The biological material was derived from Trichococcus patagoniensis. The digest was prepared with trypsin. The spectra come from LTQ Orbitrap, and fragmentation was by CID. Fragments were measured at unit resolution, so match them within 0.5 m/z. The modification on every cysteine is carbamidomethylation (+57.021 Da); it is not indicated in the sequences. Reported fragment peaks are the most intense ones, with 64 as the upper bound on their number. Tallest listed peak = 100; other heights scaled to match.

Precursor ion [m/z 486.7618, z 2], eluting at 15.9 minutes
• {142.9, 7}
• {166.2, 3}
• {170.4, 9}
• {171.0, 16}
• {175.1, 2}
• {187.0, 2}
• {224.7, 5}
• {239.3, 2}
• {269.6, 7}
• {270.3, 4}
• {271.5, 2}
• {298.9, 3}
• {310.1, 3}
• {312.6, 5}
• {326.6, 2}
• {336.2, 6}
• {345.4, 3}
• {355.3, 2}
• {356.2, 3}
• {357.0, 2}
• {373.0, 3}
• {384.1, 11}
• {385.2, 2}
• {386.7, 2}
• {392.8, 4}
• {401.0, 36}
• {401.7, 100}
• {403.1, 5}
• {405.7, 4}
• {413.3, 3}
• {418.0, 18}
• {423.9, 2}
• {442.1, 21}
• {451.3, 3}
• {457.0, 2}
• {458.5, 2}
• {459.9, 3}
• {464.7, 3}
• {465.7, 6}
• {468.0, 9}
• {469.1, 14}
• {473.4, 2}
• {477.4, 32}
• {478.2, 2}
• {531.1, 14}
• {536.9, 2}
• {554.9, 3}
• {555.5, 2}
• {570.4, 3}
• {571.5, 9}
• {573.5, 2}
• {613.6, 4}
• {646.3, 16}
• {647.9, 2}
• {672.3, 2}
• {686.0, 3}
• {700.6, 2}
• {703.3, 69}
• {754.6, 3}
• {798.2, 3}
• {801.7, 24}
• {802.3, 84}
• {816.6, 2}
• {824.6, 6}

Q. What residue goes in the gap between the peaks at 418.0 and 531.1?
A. The gap equals 113.1 and corresponds to leucine or isoleucine (L/I), which has a residue mass of 113.1.

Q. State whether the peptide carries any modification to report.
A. None.

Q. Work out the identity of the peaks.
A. 175.1 [y1 +R], 418.0 [y3 +NE], 531.1 [y4 +I], 646.3 [y5 +D], 703.3 [y6 +G], 802.3 [y7 +V], 401.7 [y7(2+)], 171.0 [b2 +AV], 442.1 [b5 +VGD], 798.2 [b8 +INE], 477.4 [prec-H2O(2+)]

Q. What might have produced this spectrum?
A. AVVGDINER
Confidence in the match: 0.99

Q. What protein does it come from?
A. Protein translocase subunit SecA (secA, A0A2T5IMH3), residues 417 to 425.